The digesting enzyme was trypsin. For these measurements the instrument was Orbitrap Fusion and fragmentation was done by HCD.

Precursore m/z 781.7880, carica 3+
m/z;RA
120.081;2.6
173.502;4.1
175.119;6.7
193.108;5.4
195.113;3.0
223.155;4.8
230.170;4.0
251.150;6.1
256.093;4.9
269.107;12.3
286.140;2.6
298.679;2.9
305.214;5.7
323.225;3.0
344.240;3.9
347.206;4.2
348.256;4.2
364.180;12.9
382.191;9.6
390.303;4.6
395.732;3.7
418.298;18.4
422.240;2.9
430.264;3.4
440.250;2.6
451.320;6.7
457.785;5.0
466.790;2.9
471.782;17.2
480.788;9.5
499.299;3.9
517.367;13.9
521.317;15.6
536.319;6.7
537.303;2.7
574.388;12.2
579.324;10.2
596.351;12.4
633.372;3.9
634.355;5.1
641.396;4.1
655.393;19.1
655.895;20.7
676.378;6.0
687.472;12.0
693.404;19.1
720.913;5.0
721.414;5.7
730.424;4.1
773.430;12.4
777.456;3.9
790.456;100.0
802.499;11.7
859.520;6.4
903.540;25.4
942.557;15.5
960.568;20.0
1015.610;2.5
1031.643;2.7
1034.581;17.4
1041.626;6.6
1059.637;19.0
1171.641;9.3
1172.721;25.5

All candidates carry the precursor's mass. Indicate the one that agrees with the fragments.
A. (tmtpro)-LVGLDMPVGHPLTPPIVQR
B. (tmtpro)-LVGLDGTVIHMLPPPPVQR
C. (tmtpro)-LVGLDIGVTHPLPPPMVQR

(B)
Matching b and y ions: 6 for A, 23 for B and 10 for C.

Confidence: very strong
Fragment assignments: 175.119 [y1], 195.113 [PP internal], 223.155 [IH-CO internal], 251.150 [IH internal], 269.107 [HM internal], 286.140 [GLD internal], 298.679 [y5²⁺], 305.214 [intact tag], 347.206 [y6²⁺], 382.191 [IHM internal], 390.303 [a1], 395.732 [y7²⁺], 418.298 [b1], 422.240 [PPVQ internal], 499.299 [y4], 517.367 [b2], 574.388 [b3], 579.324 [y5-NH3], 596.351 [y5], 634.355 [y11-NH3²⁺], 655.393 [b10²⁺], 655.895 [b10²⁺ 13C], 676.378 [y6-NH3], 687.472 [b4], 693.404 [y6], 720.913 [b11²⁺], 721.414 [b11²⁺ 13C], 773.430 [y7-NH3], 777.456 [b12²⁺], 790.456 [y7], 802.499 [b5], 859.520 [b6], 903.540 [y8], 942.557 [b7-H2O], 960.568 [b7], 1031.643 [a8], 1034.581 [y9], 1041.626 [b8-H2O], 1059.637 [b8], 1171.641 [y10], 1172.721 [b9]